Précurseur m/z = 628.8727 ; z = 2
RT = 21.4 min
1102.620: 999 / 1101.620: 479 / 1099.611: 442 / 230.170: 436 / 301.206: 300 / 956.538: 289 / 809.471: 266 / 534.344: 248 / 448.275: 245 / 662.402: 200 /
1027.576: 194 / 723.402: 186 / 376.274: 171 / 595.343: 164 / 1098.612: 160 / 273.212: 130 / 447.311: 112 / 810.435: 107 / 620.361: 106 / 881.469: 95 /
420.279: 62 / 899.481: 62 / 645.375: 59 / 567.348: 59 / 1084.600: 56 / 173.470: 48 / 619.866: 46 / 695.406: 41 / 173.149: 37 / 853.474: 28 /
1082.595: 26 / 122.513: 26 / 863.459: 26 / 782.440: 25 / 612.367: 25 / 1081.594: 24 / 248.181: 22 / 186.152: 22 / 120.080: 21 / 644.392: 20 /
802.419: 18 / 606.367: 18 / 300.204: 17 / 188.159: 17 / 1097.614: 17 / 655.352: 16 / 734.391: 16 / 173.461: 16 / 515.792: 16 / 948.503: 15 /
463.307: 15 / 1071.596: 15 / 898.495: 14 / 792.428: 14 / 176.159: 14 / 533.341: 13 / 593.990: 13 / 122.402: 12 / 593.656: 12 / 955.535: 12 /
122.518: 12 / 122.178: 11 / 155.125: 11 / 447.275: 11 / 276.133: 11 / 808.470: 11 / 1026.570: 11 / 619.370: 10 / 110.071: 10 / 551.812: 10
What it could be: {"(tmt)-AFFQSAK(tmt)": "99%"}
Formula: C54[13C]8H95N11[15N]2O14
Error: -1.8 ppm
Explained intensity: 54%
Bonds covered: 6 of 6
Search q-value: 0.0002
Observed mass: 1255.731 Da
Labelled peaks: 376.274 is y1; 447.311 is y2; 534.344 is y3; 662.402 is y4; 809.471 is y5; 956.538 is y6; 301.206 is b1; 448.275 is b2; 595.343 is b3; 723.402 is b4; 810.435 is b5; 881.469 is b6; 644.392 is y4-H2O; 645.375 is y4-NH3; 792.428 is b5-H2O; 863.459 is b6-H2O; 273.212 is a1; 420.279 is a2; 567.348 is a3; 695.406 is a4; 782.440 is a5; 853.474 is a6; 619.866 is p-H2O 2+; 620.361 is p-NH3 2+; 276.133 is int FQ; 120.080 is imm. F; 230.170 is cleaved tag

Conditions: Material from Thermochaetoides thermophila was analysed. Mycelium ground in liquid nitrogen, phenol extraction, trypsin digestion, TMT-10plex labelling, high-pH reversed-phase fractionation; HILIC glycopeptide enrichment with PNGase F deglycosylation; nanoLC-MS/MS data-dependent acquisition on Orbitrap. Recorded for this sample: strain: CGMCC 3.17990; material: mycelium; medium: CCM medium; time: 3 days growth; temperature: 30, 50 and 55 °C mixed in one TMT set; fraction: 10. Protease: trypsin. The measurements used Q Exactive Plus as the mass spectrometer and HCD for fragmentation.